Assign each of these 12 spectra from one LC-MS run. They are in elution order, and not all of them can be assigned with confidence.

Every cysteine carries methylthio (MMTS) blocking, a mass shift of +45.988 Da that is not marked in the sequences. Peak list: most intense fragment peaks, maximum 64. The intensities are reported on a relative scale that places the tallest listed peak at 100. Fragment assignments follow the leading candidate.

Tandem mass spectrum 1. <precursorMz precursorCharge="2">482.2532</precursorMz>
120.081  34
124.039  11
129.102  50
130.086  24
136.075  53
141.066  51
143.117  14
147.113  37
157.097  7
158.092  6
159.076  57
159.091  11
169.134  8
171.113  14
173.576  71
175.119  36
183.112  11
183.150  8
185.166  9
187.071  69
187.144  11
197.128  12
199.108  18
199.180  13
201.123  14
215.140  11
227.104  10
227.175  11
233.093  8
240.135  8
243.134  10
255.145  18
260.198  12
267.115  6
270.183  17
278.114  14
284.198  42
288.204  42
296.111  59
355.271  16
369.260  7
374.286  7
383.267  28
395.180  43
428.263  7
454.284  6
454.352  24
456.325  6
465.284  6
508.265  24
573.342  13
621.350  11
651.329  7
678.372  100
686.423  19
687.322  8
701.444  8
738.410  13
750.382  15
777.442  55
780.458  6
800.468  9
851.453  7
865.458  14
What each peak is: y1-H2O+ = 129.102 | y1-NH3+ = 130.086 | y1+ = 147.113 | a2+ = 159.076 | b2+ = 187.071 | internal-VGL = 270.183 | internal-GLL = 284.198 | y2+ = 296.111 | internal-VGLL = 383.267 | y3+ = 395.180 | y4+ = 508.265 | y5+ = 621.350 | y6+ = 678.372 | y7+ = 777.442
Best candidate: GEVGLLVCK
Certainty: 99%
Intensity explained: 45%
Observed mass: 962.492 Da

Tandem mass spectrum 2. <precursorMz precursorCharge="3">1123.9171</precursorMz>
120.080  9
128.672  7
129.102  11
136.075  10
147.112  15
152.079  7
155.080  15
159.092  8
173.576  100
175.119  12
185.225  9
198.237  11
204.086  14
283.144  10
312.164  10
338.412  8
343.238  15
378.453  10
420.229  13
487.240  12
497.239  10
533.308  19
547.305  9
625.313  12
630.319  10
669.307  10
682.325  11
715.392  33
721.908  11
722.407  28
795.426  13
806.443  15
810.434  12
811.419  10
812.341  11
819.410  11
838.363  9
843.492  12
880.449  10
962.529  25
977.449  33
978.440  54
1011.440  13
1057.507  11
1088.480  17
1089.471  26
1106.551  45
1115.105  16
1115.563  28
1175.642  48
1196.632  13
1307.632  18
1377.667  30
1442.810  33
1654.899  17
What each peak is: y1-H2O+ = 129.102 | Imm-Y = 136.075 | y1+ = 147.112 | y3+ = 343.238 | y15++ = 721.908 | b10-H2O+ = 843.492 | y9+ = 962.529 | y12+ = 1175.642 | y15+ = 1442.810 | y17+ = 1654.899
Best candidate: GIAPGPPALSVSPQNNQSPDPGLGGVAASYLNPVK
Certainty: 60%
Observed mass: 3368.729 Da

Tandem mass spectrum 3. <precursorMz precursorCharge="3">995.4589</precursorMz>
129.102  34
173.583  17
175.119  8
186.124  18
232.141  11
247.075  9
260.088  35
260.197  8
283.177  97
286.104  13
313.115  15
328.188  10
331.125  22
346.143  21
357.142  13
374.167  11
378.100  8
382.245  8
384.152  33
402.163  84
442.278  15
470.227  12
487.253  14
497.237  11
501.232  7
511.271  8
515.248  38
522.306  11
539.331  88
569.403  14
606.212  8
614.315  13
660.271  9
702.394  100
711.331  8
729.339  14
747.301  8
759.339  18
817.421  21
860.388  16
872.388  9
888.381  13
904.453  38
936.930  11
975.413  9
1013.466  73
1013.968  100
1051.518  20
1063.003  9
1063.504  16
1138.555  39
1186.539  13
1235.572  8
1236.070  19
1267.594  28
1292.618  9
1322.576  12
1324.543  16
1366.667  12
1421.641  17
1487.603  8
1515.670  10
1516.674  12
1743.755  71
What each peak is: y1+ = 175.119 | internal-GK = 186.124 | y2+ = 232.141 | internal-DM = 247.075 | b3+ = 260.088 | internal-PGK = 283.177 | b4-H2O+ = 313.115 | internal-IVD = 328.188 | b4+ = 331.125 | internal-VDM = 346.143 | a5+ = 374.167 | internal-PMC = 378.100 | internal-VPGK = 382.245 | b5-H2O+ = 384.152 | b5+ = 402.163 | y4+ = 442.278 | a6+ = 487.253 | b6-H2O+ = 497.237 | internal-PGKPM = 511.271 | b6+ = 515.248 | y5-NH3+ = 522.306 | y5+ = 539.331 | internal-PMCVE = 606.212 | b7+ = 614.315 | internal-PGKPMC = 660.271 | y6+ = 702.394 | b8-H2O+ = 711.331 | b8+ = 729.339 | y7+ = 817.421 | b9+ = 860.388 | y15++ = 872.388 | y8+ = 904.453 | y18++ = 1013.466 | y18++ iso1 = 1013.968 | y9+ = 1051.518 | y19++ = 1063.003 | y19++ iso1 = 1063.504 | y10+ = 1138.555 | y22++ = 1235.572 | y22++ iso1 = 1236.070 | y11+ = 1267.594 | y12+ = 1366.667 | y13+ = 1515.670 | y13+ iso1 = 1516.674 | y15+ = 1743.755
Best candidate: SGDAAIVDMVPGKPMCVESFSDYPPLGR
Certainty: 99%
Intensity explained: 83%
Observed mass: 2983.355 Da

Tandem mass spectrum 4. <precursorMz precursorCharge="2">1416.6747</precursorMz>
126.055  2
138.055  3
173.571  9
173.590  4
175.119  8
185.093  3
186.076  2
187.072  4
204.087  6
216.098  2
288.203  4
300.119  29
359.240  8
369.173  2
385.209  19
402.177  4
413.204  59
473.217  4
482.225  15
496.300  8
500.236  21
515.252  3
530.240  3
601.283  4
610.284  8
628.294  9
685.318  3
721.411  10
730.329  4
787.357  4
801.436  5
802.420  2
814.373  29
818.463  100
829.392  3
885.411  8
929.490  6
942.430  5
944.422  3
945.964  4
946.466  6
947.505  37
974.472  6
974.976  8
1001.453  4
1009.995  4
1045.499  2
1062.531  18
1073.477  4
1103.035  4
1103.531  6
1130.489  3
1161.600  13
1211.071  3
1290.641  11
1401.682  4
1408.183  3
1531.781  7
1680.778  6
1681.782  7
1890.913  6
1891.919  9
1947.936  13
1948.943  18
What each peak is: y1+ = 175.119 | b2+ = 185.093 | internal-AD = 187.072 | internal-SQ = 216.098 | y2+ = 288.203 | b3+ = 300.119 | y3+ = 359.240 | a4+ = 385.209 | internal-SQW = 402.177 | b4+ = 413.204 | internal-SQWA = 473.217 | b5-H2O+ = 482.225 | y4+ = 496.300 | b5+ = 500.236 | internal-PLCLQ = 601.283 | b6-H2O+ = 610.284 | b6+ = 628.294 | y6+ = 721.411 | internal-PLCLQE = 730.329 | y7-NH3+ = 801.436 | b7+ = 814.373 | y7+ = 818.463 | b8+ = 885.411 | y8-H2O+ = 929.490 | b9+ = 942.430 | y16++ = 945.964 | y16++ iso1 = 946.466 | y8+ = 947.505 | y17++ = 974.472 | y17++ iso1 = 974.976 | y18++ = 1009.995 | y9-NH3+ = 1045.499 | y9+ = 1062.531 | y19++ = 1103.035 | y19++ iso1 = 1103.531 | y10+ = 1161.600 | y11+ = 1290.641 | y12-NH3+ = 1401.682 | y13+ = 1531.781 | y14+ = 1680.778 | y14+ iso1 = 1681.782 | y16+ = 1890.913 | y16+ iso1 = 1891.919 | y17+ = 1947.936 | y17+ iso1 = 1948.943
Best candidate: [+42.0106]-AADISQWAGPLCLQEVDEPPQHALR
Certainty: 99%
Intensity explained: 90%
Observed mass: 2831.335 Da

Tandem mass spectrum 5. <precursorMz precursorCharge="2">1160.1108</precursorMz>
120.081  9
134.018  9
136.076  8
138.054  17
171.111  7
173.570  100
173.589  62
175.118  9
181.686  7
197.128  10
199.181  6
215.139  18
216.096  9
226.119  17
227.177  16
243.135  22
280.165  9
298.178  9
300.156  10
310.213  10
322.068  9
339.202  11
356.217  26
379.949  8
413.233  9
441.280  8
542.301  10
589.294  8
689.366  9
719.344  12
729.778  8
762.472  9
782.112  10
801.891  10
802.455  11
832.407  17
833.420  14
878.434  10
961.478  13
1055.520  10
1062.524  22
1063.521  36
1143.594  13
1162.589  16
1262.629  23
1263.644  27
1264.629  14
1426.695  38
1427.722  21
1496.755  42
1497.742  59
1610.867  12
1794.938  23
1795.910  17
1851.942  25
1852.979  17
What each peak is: Imm-Y = 136.076 | y1+ = 175.118 | a2+ = 215.139 | b2+ = 243.135 | internal-PSI-H2O = 280.165 | internal-PSI = 298.178 | b3+ = 356.217 | y6+ = 719.344 | y8+ = 961.478 | y9+ = 1062.524 | y10-H2O+ = 1143.594 | y11+ = 1262.629 | y13+ = 1496.755
Best candidate: ELLLGPSIAYTVTELTSQNNR
Certainty: 90%
Intensity explained: 23%
Observed mass: 2318.207 Da

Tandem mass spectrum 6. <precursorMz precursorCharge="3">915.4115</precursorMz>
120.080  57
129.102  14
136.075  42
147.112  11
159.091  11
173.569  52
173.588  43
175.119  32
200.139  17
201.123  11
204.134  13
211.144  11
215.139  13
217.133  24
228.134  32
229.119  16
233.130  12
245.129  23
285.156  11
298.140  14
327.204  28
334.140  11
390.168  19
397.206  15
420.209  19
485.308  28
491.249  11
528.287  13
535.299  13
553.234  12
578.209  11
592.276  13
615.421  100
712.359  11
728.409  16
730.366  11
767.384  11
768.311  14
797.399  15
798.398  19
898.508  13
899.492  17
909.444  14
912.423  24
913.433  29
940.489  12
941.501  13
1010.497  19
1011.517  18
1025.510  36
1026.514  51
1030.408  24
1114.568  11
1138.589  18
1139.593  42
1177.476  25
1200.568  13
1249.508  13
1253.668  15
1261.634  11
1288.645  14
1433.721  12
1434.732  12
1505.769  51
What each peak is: Imm-F = 120.080 | y1-H2O+ = 129.102 | Imm-Y = 136.075 | y1+ = 147.112 | a2+ = 201.123 | y2+ = 204.134 | b2+ = 229.119 | b3-H2O+ = 298.140 | internal-AFD = 334.140 | internal-PYE = 390.168 | b4-H2O+ = 397.206 | y4+ = 420.209 | y5+ = 491.249 | internal-PYEY = 553.234 | b7-H2O+ = 712.359 | b7+ = 730.366 | y7+ = 768.311 | b9+ = 940.489 | y9+ = 1030.408 | y10+ = 1177.476
Best candidate: LDSVESVLPYEYTAFDFCQASEGK
Certainty: 90%
Intensity explained: 27%
Observed mass: 2743.213 Da

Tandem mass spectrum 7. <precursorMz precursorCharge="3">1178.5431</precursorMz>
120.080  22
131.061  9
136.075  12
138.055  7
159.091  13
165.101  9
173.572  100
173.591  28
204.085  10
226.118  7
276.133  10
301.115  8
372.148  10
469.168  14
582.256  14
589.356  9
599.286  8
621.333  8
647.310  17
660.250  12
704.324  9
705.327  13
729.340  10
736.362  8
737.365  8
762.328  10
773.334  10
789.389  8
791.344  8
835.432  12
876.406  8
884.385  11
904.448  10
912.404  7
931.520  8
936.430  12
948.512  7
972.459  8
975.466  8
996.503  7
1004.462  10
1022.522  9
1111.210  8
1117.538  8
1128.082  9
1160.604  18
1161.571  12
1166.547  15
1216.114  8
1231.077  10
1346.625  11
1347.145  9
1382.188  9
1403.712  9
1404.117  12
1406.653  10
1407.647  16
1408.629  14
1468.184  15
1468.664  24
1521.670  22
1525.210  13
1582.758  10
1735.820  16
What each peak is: Imm-F = 120.080 | internal-GEN = 301.115 | b5+ = 372.148 | b6-NH3+ = 469.168 | b7-NH3+ = 582.256 | b7+ = 599.286 | y5+ = 647.310 | y6+ = 762.328 | y8+ = 1004.462 | y9+ = 1117.538 | y24++ = 1346.625 | y26++ = 1468.184 | y13+ = 1521.670 | y15+ = 1735.820
Best candidate: GGAGENLENTMAAFQHAVTIGTDMLELDCHITK
Certainty: 90%
Intensity explained: 23%
Observed mass: 3532.607 Da

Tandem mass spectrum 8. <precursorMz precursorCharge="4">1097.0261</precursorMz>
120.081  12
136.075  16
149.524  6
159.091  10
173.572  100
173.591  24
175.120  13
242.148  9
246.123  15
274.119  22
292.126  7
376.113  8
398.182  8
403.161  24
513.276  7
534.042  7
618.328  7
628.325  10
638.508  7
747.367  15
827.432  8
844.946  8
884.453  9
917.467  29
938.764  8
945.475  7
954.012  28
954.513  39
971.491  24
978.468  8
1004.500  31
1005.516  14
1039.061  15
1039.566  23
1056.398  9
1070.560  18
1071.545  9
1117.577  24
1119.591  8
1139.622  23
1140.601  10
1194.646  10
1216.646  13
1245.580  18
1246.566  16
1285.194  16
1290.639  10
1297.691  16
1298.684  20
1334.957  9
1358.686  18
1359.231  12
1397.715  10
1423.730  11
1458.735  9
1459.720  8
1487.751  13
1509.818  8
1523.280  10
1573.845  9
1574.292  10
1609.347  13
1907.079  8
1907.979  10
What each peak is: Imm-F = 120.081 | Imm-Y = 136.075 | Imm-W = 159.091 | a2+ = 246.123 | b2+ = 274.119 | internal-PYH = 398.182 | b3+ = 403.161 | y5+ = 513.276 | y8+ = 827.432 | y9+ = 884.453 | y18++ = 954.012 | y18++ iso1 = 954.513 | y10+ = 971.491 | y20++ = 1039.061 | y20++ iso1 = 1039.566 | b8+ = 1056.398 | y11+ = 1070.560 | y23-NH3++ = 1194.646 | y13+ = 1297.691 | y13+ iso1 = 1298.684 | y15+ = 1509.818
Best candidate: SWEMFDEMIATAEEFYQSLGIPYHIVNIVSGSLNHAASK
Certainty: 90%
Intensity explained: 36%
Observed mass: 4384.075 Da

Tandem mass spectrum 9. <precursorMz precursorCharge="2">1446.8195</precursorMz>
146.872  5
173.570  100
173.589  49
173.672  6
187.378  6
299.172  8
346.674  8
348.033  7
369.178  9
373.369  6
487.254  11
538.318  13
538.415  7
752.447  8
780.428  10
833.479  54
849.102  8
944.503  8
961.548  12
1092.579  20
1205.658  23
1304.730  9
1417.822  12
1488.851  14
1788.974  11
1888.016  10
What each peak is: b4+ = 299.172 | internal-GPVD = 369.178 | internal-PFLE = 487.254 | b9+ = 780.428 | y7+ = 833.479 | y8-NH3+ = 944.503 | y8+ = 961.548 | y9+ = 1092.579 | y10+ = 1205.658 | y11+ = 1304.730 | y12+ = 1417.822 | y13+ = 1488.851
Best candidate: ALGGIGPVDLLVNNAALVIMQPFLEVTK
Certainty: 90%
Intensity explained: 44%
Observed mass: 2891.624 Da

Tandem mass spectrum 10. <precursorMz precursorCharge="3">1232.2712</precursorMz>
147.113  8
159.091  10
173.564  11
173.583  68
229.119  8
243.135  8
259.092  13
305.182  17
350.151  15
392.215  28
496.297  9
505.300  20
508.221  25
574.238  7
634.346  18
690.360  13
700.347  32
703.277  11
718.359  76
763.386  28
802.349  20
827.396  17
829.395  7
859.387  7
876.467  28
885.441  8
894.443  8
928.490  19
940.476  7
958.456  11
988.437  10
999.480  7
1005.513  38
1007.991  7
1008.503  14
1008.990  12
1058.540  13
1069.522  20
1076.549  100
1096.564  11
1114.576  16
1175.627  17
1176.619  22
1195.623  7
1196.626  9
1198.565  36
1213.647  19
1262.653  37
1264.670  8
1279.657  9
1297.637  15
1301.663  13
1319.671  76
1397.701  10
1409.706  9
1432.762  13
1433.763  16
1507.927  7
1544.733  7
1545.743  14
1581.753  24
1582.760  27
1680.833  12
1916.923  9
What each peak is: y1+ = 147.113 | Imm-W = 159.091 | internal-DL = 229.119 | internal-LE = 243.135 | internal-EE = 259.092 | y3+ = 305.182 | b2+ = 350.151 | y4+ = 392.215 | internal-PLWV = 496.297 | y5+ = 505.300 | b4+ = 508.221 | y6+ = 634.346 | a6+ = 690.360 | b6-H2O+ = 700.347 | b6+ = 718.359 | y7+ = 763.386 | y8+ = 876.467 | b8+ = 928.490 | y9+ = 1005.513 | y10-H2O+ = 1058.540 | y10+ = 1076.549 | b9-H2O+ = 1096.564 | b9+ = 1114.576 | y11+ = 1175.627 | b10-H2O+ = 1195.623 | b10-H2O+ iso1 = 1196.626 | b10+ = 1213.647 | y12+ = 1262.653 | y13-H2O+ = 1301.663 | y13+ = 1319.671 | y14+ = 1432.762 | y14+ iso1 = 1433.763 | b13+ = 1544.733 | y15+ = 1581.753 | y15+ iso1 = 1582.760 | y16+ = 1680.833
Best candidate: YWGTPIPLWVSEDLEEVVCIGSVAELEELSGTK
Certainty: 99%
Intensity explained: 68%
Observed mass: 3693.792 Da

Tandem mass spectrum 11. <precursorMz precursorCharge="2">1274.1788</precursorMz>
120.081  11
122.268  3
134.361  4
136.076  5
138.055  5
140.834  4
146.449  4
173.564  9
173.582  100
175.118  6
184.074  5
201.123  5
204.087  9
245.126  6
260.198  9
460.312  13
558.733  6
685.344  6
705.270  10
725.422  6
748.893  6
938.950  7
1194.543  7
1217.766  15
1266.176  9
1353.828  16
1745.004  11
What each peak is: Imm-F = 120.081 | Imm-Y = 136.076 | y2+ = 260.198 | y4+ = 460.312 | b6+ = 705.270 | b10+ = 1194.543 | y12+ = 1353.828
Best candidate: MTDDELVYNIHLAVNFLVSLLK
Certainty: 60%
Observed mass: 2546.343 Da

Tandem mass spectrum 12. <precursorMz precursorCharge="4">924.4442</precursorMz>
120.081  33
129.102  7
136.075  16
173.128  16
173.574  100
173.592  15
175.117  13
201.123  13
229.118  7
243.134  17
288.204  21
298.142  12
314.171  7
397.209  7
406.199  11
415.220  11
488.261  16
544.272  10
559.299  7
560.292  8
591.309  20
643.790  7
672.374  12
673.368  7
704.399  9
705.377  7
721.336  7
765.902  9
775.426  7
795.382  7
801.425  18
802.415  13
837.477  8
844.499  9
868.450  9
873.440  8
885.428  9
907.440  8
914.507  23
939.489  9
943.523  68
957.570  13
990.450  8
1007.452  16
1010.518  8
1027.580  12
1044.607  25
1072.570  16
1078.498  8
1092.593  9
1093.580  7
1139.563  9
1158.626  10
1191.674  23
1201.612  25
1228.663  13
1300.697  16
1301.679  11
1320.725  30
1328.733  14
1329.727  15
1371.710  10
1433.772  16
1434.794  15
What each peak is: Imm-F = 120.081 | a2+ = 173.128 | y1+ = 175.117 | b2+ = 201.123 | y2+ = 288.204 | internal-EPA = 298.142 | y8-NH3++ = 415.220 | y5+ = 591.309 | y6+ = 704.399 | y7+ = 775.426 | y16-NH3++ = 873.440 | y9+ = 943.523 | b9+ = 1007.452 | y10+ = 1072.570 | y21-H2O++ = 1139.563 | y11+ = 1201.612 | y12+ = 1300.697 | y13+ = 1371.710
Best candidate: TVCTDITNLMFNFLASDFLMAVEEPAAITSDIR
Certainty: 90%
Intensity explained: 34%
Observed mass: 3693.748 Da

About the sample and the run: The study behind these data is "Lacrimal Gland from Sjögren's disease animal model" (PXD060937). Taxon: Mus musculus. Cleaved with trypsin. Acquired on Orbitrap Fusion ETD with HCD.